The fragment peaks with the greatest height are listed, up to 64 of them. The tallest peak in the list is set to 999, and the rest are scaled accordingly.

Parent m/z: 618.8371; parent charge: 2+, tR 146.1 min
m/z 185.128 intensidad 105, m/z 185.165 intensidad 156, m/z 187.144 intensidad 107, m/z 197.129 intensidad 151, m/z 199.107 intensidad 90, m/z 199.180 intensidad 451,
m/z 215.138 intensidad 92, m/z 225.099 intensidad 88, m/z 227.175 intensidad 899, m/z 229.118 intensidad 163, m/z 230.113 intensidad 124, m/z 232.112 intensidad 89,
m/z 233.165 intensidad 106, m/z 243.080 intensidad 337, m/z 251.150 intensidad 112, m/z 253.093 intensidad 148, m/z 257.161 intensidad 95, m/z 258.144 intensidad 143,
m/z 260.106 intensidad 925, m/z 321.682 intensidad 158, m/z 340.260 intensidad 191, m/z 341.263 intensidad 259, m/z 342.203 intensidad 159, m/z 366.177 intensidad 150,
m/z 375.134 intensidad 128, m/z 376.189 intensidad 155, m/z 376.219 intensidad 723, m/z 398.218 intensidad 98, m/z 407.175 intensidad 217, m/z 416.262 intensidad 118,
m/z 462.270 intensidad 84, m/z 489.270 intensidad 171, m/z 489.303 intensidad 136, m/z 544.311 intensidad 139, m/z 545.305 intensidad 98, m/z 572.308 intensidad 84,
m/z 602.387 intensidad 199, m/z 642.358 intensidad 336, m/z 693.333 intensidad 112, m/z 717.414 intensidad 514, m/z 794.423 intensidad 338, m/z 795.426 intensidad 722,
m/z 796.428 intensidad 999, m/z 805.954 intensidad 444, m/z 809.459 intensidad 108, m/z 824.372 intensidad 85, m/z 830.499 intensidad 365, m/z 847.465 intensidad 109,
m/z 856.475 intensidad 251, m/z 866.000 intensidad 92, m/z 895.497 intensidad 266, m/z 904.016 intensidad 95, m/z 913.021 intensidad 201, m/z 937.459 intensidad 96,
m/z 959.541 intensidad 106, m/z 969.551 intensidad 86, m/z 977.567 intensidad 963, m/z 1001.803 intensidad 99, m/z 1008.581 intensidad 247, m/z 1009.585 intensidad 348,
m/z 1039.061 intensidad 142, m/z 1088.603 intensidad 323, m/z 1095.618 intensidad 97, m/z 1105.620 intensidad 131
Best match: MQFIDLITQK (secure)
PTMs: none; Precursor error: +1.0 ppm; Bond coverage: 7 of 9; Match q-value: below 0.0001; Source protein: DegT/DnrJ/EryC1/StrS family protein (CT1477, Q8KCE5); Position in protein: 1-10; Species: Chlorobaculum tepidum; Observed mass: 1235.660 Da
Fragment ions:
| m/z | ion |
|---|---|
| 232.11 | a_2 |
| 243.08 | b_2-NH3 |
| 257.16 | y_2-H2O |
| 258.14 | y_2-NH3 |
| 260.11 | b_2 |
| 342.20 | IDL internal |
| 376.19 | FID internal |
| 376.22 | y_3 |
| 407.18 | b_3 |
| 489.27 | FIDL internal |
| 489.30 | y_4 |
| 544.31 | y_9-H2O²⁺ |
| 602.39 | y_5 |
| 717.41 | y_6 |
| 830.50 | y_7 |
| 977.57 | y_8 |
| 1088.60 | y_9-NH3 |
| 1105.62 | y_9 |

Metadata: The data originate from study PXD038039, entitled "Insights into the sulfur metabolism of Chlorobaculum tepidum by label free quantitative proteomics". Species of origin: Chlorobaculum tepidum TLS. Experimental condition: material: whole cell lysate; time: 40 hours post incubation. The peptides come from proteins digested with trypsin. Fragmentation type: HCD.